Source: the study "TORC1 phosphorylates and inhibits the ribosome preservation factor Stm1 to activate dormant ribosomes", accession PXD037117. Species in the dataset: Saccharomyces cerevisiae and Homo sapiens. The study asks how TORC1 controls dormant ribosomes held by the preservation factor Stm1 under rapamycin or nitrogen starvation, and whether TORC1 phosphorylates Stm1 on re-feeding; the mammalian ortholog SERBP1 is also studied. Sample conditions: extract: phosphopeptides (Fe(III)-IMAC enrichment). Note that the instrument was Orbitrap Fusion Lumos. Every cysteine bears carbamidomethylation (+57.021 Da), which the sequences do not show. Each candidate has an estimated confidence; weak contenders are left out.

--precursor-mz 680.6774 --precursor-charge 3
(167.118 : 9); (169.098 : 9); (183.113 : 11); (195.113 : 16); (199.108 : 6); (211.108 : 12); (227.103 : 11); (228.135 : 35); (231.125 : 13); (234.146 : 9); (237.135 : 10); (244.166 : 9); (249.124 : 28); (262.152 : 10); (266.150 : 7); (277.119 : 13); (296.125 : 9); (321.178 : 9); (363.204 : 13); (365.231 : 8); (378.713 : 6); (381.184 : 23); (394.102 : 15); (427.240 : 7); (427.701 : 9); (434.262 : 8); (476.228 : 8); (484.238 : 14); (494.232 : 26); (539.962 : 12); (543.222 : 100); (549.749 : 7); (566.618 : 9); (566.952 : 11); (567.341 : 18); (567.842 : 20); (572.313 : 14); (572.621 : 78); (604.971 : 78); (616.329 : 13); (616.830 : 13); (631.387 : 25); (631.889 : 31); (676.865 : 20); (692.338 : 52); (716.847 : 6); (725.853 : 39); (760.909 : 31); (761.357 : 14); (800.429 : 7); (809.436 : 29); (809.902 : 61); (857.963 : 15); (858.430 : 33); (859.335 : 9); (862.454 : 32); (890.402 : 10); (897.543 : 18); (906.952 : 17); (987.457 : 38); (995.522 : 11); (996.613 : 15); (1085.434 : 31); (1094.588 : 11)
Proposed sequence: LNPPPAPPARS[+79.9663]PTTELSSK, probable
Modified residues: phosphorylation on S11
Molecular formula: C86H143N24O31P
Explained intensity: 41%
Order not fixed by the main ion series: L1-N2, P5-A6, P7-S11, P12-E15, S18-K19
Peaks accounted for:
y2	234.146
y3	321.178
y4	434.262
y8	862.454
y13 2+	725.853
y15 2+	809.902
y16 2+	858.430
y16 3+	572.621
y17 2+	906.952
y17 3+	604.971
b2	228.135
y13-H3PO4 2+	676.865
y13-H2O 2+	716.847
y15-H3PO4 2+	760.909
y16-H3PO4 2+	809.436
y17-H3PO4 2+	857.963
b2-NH3	211.108
int PPA	266.150
int PPPA	363.204